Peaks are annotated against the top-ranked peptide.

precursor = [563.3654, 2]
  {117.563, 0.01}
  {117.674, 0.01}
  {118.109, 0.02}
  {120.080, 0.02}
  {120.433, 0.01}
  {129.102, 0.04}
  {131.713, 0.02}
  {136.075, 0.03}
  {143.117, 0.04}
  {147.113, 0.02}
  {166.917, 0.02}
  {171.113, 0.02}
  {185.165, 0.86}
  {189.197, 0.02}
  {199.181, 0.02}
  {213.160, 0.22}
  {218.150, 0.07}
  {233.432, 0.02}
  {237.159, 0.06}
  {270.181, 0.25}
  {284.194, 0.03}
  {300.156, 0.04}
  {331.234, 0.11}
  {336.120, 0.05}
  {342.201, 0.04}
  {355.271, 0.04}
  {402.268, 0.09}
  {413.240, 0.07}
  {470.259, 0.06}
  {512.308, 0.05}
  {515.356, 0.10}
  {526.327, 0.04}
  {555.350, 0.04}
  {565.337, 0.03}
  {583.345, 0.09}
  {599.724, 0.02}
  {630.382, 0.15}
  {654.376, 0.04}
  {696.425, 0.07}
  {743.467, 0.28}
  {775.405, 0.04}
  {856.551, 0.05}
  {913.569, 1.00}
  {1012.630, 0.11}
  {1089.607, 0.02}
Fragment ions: y1-H2O 129.10 | internal GL-CO 143.12 | y1 147.11 | internal GL 171.11 | a2 185.17 | b2 213.16 | y2 218.15 | b3 270.18 | internal DLA 300.16 | y3 331.23 | internal LLD 342.20 | y4 402.27 | internal LDLA 413.24 | y5 515.36 | y6 630.38 | y7 743.47 | y8 856.55 | y9 913.57 | y10 1012.63
Top candidate: LVGLLDLALAK
Confidence: very strong, 99%
Modified residues: none | Elemental formula: C53H96N12O14 | Calculated monoisotopic mass: 1124.7169 Da | Error: -0.6 ppm | Intensity explained: 80% | Backbone bonds with an ion: 10 of 10 | Residues the ladder does not order: none

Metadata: The digest was prepared with trypsin. Data acquired on Orbitrap Fusion Lumos.